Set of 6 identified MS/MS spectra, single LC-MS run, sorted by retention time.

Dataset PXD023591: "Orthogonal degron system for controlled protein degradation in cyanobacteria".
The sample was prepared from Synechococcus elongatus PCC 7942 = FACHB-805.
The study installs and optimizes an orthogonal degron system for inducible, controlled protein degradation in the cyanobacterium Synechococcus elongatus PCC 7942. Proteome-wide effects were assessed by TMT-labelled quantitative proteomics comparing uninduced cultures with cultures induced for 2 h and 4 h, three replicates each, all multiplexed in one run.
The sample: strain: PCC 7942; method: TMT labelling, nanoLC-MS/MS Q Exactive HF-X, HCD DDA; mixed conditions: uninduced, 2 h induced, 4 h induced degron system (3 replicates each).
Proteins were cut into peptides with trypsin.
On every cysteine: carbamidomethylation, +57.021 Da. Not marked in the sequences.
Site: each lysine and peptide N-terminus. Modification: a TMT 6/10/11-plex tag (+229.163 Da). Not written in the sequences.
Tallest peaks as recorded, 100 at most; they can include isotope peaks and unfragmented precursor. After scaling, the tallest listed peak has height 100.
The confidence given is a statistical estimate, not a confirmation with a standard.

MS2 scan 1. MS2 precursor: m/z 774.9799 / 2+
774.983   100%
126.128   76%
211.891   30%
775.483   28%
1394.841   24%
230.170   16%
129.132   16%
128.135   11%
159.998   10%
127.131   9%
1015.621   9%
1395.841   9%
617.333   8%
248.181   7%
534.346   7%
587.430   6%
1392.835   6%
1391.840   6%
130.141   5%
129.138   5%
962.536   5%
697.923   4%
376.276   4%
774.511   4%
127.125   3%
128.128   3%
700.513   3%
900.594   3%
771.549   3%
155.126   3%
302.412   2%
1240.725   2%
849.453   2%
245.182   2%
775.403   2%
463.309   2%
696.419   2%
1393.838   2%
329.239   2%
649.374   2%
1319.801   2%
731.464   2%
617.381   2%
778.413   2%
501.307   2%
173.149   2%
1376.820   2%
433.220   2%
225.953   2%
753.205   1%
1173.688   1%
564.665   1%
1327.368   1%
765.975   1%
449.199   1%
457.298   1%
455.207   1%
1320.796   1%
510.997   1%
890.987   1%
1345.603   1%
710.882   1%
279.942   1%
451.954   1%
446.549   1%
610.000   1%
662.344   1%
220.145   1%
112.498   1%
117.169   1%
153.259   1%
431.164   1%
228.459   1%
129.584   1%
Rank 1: KLAEDASK, probability 0.99
Formula: C60[13C]12H124N13[15N]3O20 | Theoretical neutral mass: 1547.9491 Da | Matched intensity: 66% | Backbone bonds with an ion: 7 of 7 | Precursor neutral mass: 1547.945 Da | Order not shown by the fragments: none
Marked peaks: 774.98: precursor++, 126.13: tag reporter, 775.48: precursor++ M+1, 230.17: whole tag, 129.13: tag reporter, 128.14: tag reporter, 127.13: tag reporter, 1015.62: b5+, 534.35: y3+, 587.43: b1+, 130.14: tag reporter, 129.14: tag reporter, 962.54: y7+, 376.28: y1+, 127.13: tag reporter, 128.13: tag reporter, 700.51: b2+, 900.59: b4+, 771.55: b3+, 849.45: y6+, 463.31: y2+, 649.37: y4+, 778.41: y5+, 1173.69: b7+, 765.98: precursor-H2O++

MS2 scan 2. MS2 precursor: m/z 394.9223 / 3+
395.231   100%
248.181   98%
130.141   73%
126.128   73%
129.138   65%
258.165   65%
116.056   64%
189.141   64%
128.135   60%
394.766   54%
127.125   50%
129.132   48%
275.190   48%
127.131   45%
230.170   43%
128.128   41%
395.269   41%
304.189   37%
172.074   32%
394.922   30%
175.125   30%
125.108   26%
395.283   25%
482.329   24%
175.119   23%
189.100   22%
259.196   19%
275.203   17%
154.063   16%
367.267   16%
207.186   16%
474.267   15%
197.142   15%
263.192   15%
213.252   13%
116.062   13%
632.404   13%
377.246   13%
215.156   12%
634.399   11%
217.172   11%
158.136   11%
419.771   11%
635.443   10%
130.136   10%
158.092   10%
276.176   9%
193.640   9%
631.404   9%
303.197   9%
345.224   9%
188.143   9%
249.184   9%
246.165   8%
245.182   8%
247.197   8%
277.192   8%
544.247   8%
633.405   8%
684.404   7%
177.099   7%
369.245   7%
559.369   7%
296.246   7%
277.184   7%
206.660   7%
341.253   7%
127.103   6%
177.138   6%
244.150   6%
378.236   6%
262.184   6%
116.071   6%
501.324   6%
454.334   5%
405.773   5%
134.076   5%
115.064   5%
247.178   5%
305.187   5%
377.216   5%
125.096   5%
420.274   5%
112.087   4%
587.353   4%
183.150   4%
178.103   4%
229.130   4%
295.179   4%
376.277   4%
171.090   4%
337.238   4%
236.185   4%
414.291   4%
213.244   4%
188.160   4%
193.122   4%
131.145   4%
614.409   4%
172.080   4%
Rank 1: RIPIEVAR, probability 0.90
Formula: C50[13C]4H96N15[15N]O13 | Theoretical neutral mass: 1181.7447 Da | Matched intensity: 36% | Backbone bonds with an ion: 6 of 7 | Precursor neutral mass: 1181.745 Da | Order not shown by the fragments: V6-A7
Marked peaks: 130.14: tag reporter, 126.13: tag reporter, 129.14: tag reporter, 128.14: tag reporter, 127.13: tag reporter, 129.13: tag reporter, 127.13: tag reporter, 230.17: whole tag, 128.13: tag reporter, 394.92: precursor+++, 482.33: b2-NH3+, 175.12: y1+, 474.27: y4+, 419.77: b5++, 130.14: tag reporter, 158.09: y1-NH3+, 193.64: b1++, 345.22: y3+, 684.40: y6+, 420.27: b5++ M+1, 112.09: immonium R-NH3, 587.35: y5+, 229.13: y2-NH3+, 131.15: tag reporter

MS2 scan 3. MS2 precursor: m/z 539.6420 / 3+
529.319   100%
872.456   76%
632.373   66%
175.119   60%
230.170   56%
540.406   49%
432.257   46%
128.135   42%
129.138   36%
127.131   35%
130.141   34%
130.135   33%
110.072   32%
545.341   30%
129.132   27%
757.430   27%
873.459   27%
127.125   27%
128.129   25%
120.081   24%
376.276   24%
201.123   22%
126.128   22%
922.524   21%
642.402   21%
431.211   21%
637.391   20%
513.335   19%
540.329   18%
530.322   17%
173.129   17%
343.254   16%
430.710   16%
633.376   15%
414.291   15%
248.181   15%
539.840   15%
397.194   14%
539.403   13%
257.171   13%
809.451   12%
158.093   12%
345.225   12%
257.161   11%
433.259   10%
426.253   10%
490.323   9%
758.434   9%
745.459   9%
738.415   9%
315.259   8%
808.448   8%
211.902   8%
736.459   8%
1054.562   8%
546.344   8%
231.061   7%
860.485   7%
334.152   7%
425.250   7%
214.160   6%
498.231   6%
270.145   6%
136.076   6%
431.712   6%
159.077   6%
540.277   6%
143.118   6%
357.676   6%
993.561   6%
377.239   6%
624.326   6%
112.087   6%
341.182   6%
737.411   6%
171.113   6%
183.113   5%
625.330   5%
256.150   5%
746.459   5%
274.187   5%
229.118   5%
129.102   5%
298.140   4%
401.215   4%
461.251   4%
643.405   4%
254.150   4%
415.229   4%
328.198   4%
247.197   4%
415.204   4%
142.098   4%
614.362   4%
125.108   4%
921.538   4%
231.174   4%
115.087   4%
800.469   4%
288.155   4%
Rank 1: LADIDDLSLSAVR, probability 0.99
Formula: C67[13C]4H122N17[15N]O24 | Theoretical neutral mass: 1615.8984 Da | Matched intensity: 67% | Backbone bonds with an ion: 12 of 12 | Protein match: Glucose-6-phosphate 1-dehydrogenase (zwf, P29686) | Precursor neutral mass: 1615.904 Da | Order not shown by the fragments: none
Marked peaks: 529.32: b3+, 872.46: b6+, 632.37: y6+, 175.12: y1+, 230.17: whole tag, 432.26: y4+, 128.14: tag reporter, 129.14: tag reporter, 127.13: tag reporter, 130.14: tag reporter, 130.14: tag reporter, 545.34: y5+, 129.13: tag reporter, 757.43: b5+, 873.46: b6+ M+1, 127.13: tag reporter, 128.13: tag reporter, 201.12: internal LS, 126.13: tag reporter, 642.40: b4+, 530.32: b3+ M+1, 173.13: internal LS-CO, 343.25: b1+, 633.38: y6+ M+1, 414.29: b2+, 158.09: y1-NH3+, 345.23: y3+, 257.16: y2-NH3+, 433.26: y4+ M+1, 758.43: b5+ M+1, 745.46: y7+, 315.26: a1+, 1054.56: b8-H2O+, 546.34: y5+ M+1, 231.06: internal DD, 860.49: y8+, 270.15: internal SLS-H2O, 159.08: internal SA, 143.12: internal AV-CO, 112.09: immonium R-NH3, 171.11: internal AV, 183.11: internal LS-H2O, 746.46: y7+ M+1, 274.19: y2+, 229.12: internal DI, 643.41: b4+ M+1, 415.23: y4-NH3+, 328.20: y3-NH3+, 614.36: y6-H2O+, 231.17: whole tag M+1, 288.16: internal SLS
Probable second peptide in the scan: FLFVADAIHK, 3+, precursor 540.33. Ions: 376.28: y1+, 490.32: b2+, 513.34: y2+, 637.39: b3+, 736.46: b4+, 922.52: b6+, 993.56: b7+

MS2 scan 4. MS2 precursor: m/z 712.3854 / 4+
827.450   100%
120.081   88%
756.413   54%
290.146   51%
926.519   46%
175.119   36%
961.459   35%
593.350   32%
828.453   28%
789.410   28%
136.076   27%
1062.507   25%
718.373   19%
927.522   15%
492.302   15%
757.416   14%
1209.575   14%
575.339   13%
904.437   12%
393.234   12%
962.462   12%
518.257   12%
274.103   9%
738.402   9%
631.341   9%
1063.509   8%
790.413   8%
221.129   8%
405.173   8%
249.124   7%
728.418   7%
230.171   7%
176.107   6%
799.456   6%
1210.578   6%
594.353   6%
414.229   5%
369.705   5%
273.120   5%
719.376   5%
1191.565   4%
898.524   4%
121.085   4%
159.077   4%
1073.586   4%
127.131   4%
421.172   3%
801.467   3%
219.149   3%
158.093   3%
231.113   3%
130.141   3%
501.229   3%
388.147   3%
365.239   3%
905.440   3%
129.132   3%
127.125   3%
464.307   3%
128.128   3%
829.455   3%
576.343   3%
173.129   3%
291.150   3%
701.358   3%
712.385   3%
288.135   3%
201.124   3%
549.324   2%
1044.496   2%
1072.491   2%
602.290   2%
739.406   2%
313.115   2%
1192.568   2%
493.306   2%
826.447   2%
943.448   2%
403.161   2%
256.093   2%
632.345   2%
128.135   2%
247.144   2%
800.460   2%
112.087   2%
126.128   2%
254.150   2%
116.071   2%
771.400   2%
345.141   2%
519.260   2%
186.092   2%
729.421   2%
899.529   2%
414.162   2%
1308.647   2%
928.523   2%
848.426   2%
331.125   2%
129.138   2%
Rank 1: TLTQQLGSTVQLVGDDLFVTNPDR, probability 0.99
Formula: C121[13C]4H205N32[15N]O42 | Theoretical neutral mass: 2845.5024 Da | Matched intensity: 25% | Backbone bonds with an ion: 7 of 23 | Protein match: Enolase (eno, Q31QJ8) | Precursor neutral mass: 2845.512 Da | Order not shown by the fragments: T1-Q5, L6-G14, D15-L17, T20-P22
Marked peaks: 120.08: immonium F, 290.15: y2+, 175.12: y1+, 230.17: whole tag, 273.12: y2-NH3+, 1191.57: y10+, 121.09: immonium F M+1, 127.13: tag reporter, 801.47: b5+, 158.09: y1-NH3+, 130.14: tag reporter, 129.13: tag reporter, 127.13: tag reporter, 128.13: tag reporter, 291.15: y2+ M+1, 701.36: y6+, 712.39: precursor++++, 602.29: y5+, 1192.57: y10+ M+1, 128.14: tag reporter, 112.09: immonium R-NH3, 126.13: tag reporter, 848.43: y7+, 129.14: tag reporter
Probable second peptide in the scan: YVTYAVFTGDASILDDR, 3+, precursor 712.37. Ions: 405.17: y3+, 492.30: b2+, 518.26: y4+, 593.35: b3+, 631.34: y5+, 718.37: y6+, 756.41: b4+, 789.41: y7+, 827.45: b5+, 904.44: y8+, 926.52: b6+, 961.46: y9+, 1062.51: y10+, 1073.59: b7+, 1209.58: y11+, 1308.65: y12+

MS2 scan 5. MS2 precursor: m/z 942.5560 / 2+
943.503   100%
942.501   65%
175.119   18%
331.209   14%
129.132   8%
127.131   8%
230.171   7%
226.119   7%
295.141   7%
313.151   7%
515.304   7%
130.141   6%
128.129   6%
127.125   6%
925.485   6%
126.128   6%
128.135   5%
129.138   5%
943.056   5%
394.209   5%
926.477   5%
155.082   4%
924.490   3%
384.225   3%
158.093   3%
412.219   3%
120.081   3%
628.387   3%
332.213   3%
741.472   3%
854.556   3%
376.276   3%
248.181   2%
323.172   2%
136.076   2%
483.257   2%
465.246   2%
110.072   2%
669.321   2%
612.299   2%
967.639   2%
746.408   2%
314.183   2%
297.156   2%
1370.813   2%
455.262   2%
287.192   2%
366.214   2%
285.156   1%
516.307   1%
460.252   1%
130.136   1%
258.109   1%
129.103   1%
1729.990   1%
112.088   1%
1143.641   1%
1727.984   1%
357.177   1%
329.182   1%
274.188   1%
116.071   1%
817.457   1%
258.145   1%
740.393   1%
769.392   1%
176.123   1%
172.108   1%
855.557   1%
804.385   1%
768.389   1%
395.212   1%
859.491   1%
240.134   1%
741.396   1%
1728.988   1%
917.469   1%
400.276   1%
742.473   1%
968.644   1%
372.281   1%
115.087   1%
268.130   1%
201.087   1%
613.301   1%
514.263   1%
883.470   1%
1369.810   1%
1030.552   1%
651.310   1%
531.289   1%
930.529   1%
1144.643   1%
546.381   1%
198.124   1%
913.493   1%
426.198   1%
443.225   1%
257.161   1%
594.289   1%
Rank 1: GIDLILLIAPTSSADR, probability 0.99
Formula: C81[13C]4H147N20[15N]O26 | Theoretical neutral mass: 1883.0931 Da | Matched intensity: 27% | Backbone bonds with an ion: 9 of 15 | Protein match: Tryptophan synthase alpha chain (trpA, Q31R76) | Precursor neutral mass: 1883.097 Da | Order not shown by the fragments: A9-D15
Marked peaks: 175.12: y1+, 129.13: tag reporter, 127.13: tag reporter, 230.17: whole tag, 515.30: b3+, 130.14: tag reporter, 128.13: tag reporter, 127.13: tag reporter, 126.13: tag reporter, 128.14: tag reporter, 129.14: tag reporter, 158.09: y1-NH3+, 628.39: b4+, 741.47: b5+, 854.56: b6+, 967.64: b7+, 1370.81: y13+ M+1, 287.19: b1+, 516.31: b3+ M+1, 130.14: tag reporter, 112.09: immonium R-NH3, 1143.64: y11+, 357.18: internal APTS, 176.12: y1+ M+1, 855.56: b6+ M+1, 804.39: y8+, 917.47: y9+, 400.28: b2+, 742.47: b5+ M+1, 968.64: b7+ M+1, 372.28: a2+, 1369.81: y13+, 1030.55: y10+, 1144.64: y11+ M+1

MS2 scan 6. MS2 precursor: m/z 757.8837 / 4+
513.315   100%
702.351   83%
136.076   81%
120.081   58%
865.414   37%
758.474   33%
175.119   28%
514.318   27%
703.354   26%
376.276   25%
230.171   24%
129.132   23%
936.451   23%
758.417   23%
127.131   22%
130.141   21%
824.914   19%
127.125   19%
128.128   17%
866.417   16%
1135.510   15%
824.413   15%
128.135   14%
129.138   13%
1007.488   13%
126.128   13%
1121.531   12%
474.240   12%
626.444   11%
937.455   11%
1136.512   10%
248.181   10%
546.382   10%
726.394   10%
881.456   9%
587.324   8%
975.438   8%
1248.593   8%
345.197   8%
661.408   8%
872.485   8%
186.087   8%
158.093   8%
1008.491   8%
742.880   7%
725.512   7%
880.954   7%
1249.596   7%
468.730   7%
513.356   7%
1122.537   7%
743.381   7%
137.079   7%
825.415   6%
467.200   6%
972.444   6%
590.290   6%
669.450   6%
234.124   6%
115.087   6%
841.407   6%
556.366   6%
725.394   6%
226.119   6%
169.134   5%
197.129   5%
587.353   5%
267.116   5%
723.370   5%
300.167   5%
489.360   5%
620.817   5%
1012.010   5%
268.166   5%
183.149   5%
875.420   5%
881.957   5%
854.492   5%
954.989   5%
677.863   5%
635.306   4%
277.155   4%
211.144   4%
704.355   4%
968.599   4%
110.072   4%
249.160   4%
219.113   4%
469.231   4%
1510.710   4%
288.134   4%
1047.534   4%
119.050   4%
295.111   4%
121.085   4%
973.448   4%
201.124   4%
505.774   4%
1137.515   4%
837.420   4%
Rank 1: DELDYAANFLYMLTEREPDPVAAR, probability 0.99
Formula: C132[13C]4H207N32[15N]O43S | Theoretical neutral mass: 3027.4851 Da | Matched intensity: 71% | Backbone bonds with an ion: 16 of 23 | Precursor neutral mass: 3027.506 Da | Order not shown by the fragments: M12-L13, T14-E15, R16-E17, P18-D19, P20-A23
Marked peaks: 513.32: y5+, 702.35: b4+, 136.08: immonium Y, 120.08: immonium F, 865.41: b5+, 175.12: y1+, 514.32: y5+ M+1, 703.35: b4+ M+1, 230.17: whole tag, 129.13: tag reporter, 936.45: b6+, 127.13: tag reporter, 130.14: tag reporter, 824.91: y14++ M+1, 127.13: tag reporter, 128.13: tag reporter, 866.42: b5+ M+1, 824.41: y14++, 128.14: tag reporter, 129.14: tag reporter, 1007.49: b7+, 126.13: tag reporter, 1121.53: b8+, 474.24: b2+, 937.46: b6+ M+1, 881.46: y15++ M+1, 587.32: b3+, 345.20: b1+, 186.09: internal AN, 158.09: y1-NH3+, 1008.49: b7+ M+1, 742.88: y13++, 880.95: y15++, 1122.54: b8+ M+1, 743.38: y13++ M+1, 137.08: immonium Y M+1, 825.42: y14++ M+2, 725.39: y7+, 169.13: internal PV-CO, 197.13: internal PV, 267.12: internal YM-CO, 300.17: y3-NH3+, 620.82: y11++, 268.17: internal PVA, 881.96: y15++ M+2, 277.16: internal LY, 704.36: b4+ M+2, 249.16: internal LY-CO, 295.11: internal YM, 121.09: immonium F M+1, 505.77: y9++, 837.42: a5+